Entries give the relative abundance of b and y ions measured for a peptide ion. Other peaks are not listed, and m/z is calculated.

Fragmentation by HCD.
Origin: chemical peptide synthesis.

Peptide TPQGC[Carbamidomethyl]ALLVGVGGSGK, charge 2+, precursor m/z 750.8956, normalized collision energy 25
147.113	2	y1
199.108	11	b2
204.134	5	y2
291.166	5	y3
327.166	7	b3
348.188	5	y4
384.188	9	b4
405.209	38	y5
504.278	7	y6
544.218	10	b5
561.299	73	y7
615.255	8	b6
651.845	41	y14++
660.367	38	y8
700.372	100	y15++
728.340	18	b7
773.452	45	y9
841.424	18	b8
886.536	22	y10
940.492	25	b9
957.573	24	y11
997.514	6	b10
1096.582	14	b11
1117.603	17	y12
1153.603	2	b12
1174.625	53	y13
1302.683	21	y14

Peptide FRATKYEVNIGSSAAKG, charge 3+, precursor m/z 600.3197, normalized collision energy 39
138.089	5	y3++
204.134	100	y2
275.171	36	y3
302.682	5	b5++
304.177	23	b2
346.208	16	y4
375.214	77	b3
384.214	32	b6++
433.241	20	y5
448.735	52	b7++
476.262	50	b4
498.269	32	b8++
520.273	20	y6
555.291	30	b9++
577.294	88	y7
604.357	71	b5
611.833	18	b10++
640.343	8	b11++
690.378	19	y8
727.375	5	b13++
767.420	21	b6
804.421	22	y9
896.462	58	b7
903.489	4	y10
995.531	18	b8
1032.532	5	y11
1109.574	22	b9

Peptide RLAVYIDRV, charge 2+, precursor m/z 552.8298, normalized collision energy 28
118.086	5	y1
270.192	3	b2
274.187	97	y2
341.230	3	b3
440.298	16	b4
494.290	52	b8++
603.361	20	b5
665.362	9	y5
716.445	21	b6
764.430	5	y6
831.472	100	b7
835.467	16	y7
948.551	26	y8

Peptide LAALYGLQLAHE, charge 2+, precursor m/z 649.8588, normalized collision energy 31
185.128	66	b2
256.166	100	b3
285.119	31	y2
356.156	17	y3
369.250	11	b4
465.738	9	y8++
469.241	14	y4
522.280	2	y9++
532.313	2	b5
589.334	3	b6
597.299	12	y5
710.383	11	y6
767.405	68	y7
830.477	3	b8
930.468	74	y8
1043.552	18	y9
1114.589	21	y10
1185.626	7	y11

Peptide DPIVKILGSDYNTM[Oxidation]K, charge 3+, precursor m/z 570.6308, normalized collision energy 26
147.113	12	y1
213.087	36	b2
294.148	7	y2
326.171	41	b3
333.713	2	b6++
336.655	12	y5++
390.255	5	b7++
394.168	2	y6++
395.196	7	y3
418.766	2	b8++
425.239	16	b4
437.684	7	y7++
462.282	4	b9++
466.195	5	y8++
509.239	33	y4
519.795	9	b10++
522.737	7	y9++
553.334	9	b5
579.279	4	y10++
643.326	51	y11++
658.348	12	b12++
666.419	28	b6
672.302	31	y5
692.861	100	y12++
749.403	84	y13++
779.503	12	b7
787.329	27	y6
797.929	6	y14++
836.524	4	b8
874.361	18	y7
923.556	4	b9
931.383	58	y8
1038.583	11	b10
1044.467	20	y9
1157.551	9	y10

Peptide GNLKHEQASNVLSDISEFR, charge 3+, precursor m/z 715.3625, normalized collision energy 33
172.072	10	b2
175.119	6	y1
285.156	3	b3
322.187	14	y2
404.209	4	b7++
439.728	6	b8++
451.230	3	y3
483.244	7	b9++
483.748	4	y8++
538.262	22	y4
540.265	39	b10++
589.799	24	b11++
590.304	16	y10++
646.341	5	b12++
651.346	33	y5
679.352	5	b6
747.371	4	b14++
766.373	25	y6
807.411	5	b7
853.405	100	y7
878.448	6	b8
930.466	1	y16++
965.480	5	b9
966.489	72	y8
1065.557	11	y9
1079.523	8	b10
1178.591	5	b11
1179.600	8	y10
1266.632	3	y11

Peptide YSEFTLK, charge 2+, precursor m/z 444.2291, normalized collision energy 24
147.113	8	y1
251.103	20	b2
260.197	7	y2
361.245	7	y3
380.145	1	b3
508.313	16	y4
637.356	50	y5
724.388	100	y6

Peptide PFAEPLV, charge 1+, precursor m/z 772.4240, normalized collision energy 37
118.086	2	y1
231.170	20	y2
245.128	70	b2
316.166	100	b3
328.223	77	y3
445.208	81	b4
457.266	4	y4
542.261	15	b5
655.345	5	b6

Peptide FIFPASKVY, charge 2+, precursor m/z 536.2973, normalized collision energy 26
182.081	8	y1
261.160	84	b2
281.150	2	y2
332.687	33	y6++
406.221	71	y7++
408.228	14	b3
409.245	5	y3
496.277	6	y4
567.314	10	y5
663.350	2	b6
664.366	100	y6
791.445	3	b7
811.435	75	y7
890.513	6	b8
924.519	2	y8

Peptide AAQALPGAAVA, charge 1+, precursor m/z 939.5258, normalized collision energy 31
143.081	2	b2
271.140	31	b3
331.198	1	y4
342.177	62	b4
455.261	21	b5
485.272	100	y6
552.314	3	b6
598.356	7	y7
609.336	3	b7
680.373	6	b8
751.410	7	b9
850.478	2	b10

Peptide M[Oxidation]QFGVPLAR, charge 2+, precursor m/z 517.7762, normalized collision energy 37
175.119	26	y1
228.650	8	y4++
246.156	6	y2
276.101	23	b2
359.240	5	y3
423.170	10	b3
456.293	100	y4
480.191	2	b4
555.361	8	y5
612.383	67	y6
759.451	60	y7
887.510	6	y8

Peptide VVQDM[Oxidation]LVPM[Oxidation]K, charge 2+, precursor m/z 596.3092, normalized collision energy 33
147.113	4	y1
199.144	10	b2
294.148	6	y2
327.203	24	b3
391.201	100	y3
442.230	2	b4
490.269	8	y4
497.241	2	y8++
589.265	3	b5
702.349	5	b6
750.389	2	y6
801.417	7	b7
865.416	6	y7
993.474	4	y8

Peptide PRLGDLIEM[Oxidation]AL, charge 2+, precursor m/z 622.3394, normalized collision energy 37
132.102	23	y1
203.139	22	y2
254.161	9	b2
270.150	4	b5++
326.692	7	b6++
350.174	10	y3
367.245	1	b3
383.235	6	b7++
424.267	2	b4
447.756	21	b8++
479.217	1	y4
521.273	15	b9++
539.294	69	b5
652.378	100	b6
765.462	82	b7
894.504	85	b8
1041.540	12	b9
1112.577	5	b10